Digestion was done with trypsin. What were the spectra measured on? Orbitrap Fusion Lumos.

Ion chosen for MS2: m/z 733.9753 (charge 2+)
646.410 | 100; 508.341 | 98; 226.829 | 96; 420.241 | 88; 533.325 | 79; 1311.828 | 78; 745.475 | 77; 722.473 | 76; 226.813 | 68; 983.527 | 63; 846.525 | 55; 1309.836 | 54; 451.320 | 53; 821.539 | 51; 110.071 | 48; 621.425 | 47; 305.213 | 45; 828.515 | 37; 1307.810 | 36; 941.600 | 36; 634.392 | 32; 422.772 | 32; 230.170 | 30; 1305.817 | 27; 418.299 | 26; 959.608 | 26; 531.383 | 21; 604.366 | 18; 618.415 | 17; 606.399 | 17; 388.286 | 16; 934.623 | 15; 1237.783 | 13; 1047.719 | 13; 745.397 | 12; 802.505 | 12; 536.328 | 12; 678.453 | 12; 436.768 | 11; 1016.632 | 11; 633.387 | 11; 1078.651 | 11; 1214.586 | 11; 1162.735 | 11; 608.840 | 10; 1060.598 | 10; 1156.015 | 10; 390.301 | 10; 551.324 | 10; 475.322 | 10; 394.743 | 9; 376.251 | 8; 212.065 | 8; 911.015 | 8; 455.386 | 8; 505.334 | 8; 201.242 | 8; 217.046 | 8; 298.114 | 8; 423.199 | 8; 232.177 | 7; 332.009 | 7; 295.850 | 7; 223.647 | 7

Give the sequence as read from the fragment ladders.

In neutral form, the 2+ precursor at m/z 733.9753 has a mass of 1465.936 Da.

With water plus a proton (19.018) as the starting point, the y ladder from the C-terminus reads:
y1 451.320: +432.302 = K(+304.21)
y2 508.341: +57.021 = G
y3 621.425: +113.084 = L/I
y4 722.473: +101.048 = T
y5 821.539: +99.066 = V
y6 934.623: +113.084 = L/I
The last y ion falls 532.32 short of MH+, which corresponds to a gap consistent with D + L/I, or E + V, or M + P, after taking off the terminal +304.21

b fragments, read from the N-terminus, starting with one proton (1.007):
b1 420.241: +419.234 = D with the terminal +304.21
b2 533.325: +113.084 = L/I
b3 646.410: +113.085 = L/I
b4 745.475: +99.065 = V
b5 846.525: +101.050 = T
b6 959.608: +113.083 = L/I
b7 1016.632: +57.024 = G
Difference between MH+ less water and the last b ion: 432.30 = K(+304.21)

The matched peptide reads [TMTpro]-DLIVTIGK[TMTpro] and has a calculated mass of 1465.937 Da. Telling L from I takes more than these masses.

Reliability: firm
Peak assignments:
- cleaved tag, 305.21
- b1, 420.24
- y1, 451.32
- a2, 505.33
- y2, 508.34
- b2, 533.33
- a3, 618.42
- y3, 621.43
- b3, 646.41
- y4, 722.47
- b4, 745.48
- y5, 821.54
- b5-H2O, 828.52
- b5, 846.53
- y6, 934.62
- b6-H2O, 941.60
- b6, 959.61
- b7, 1016.63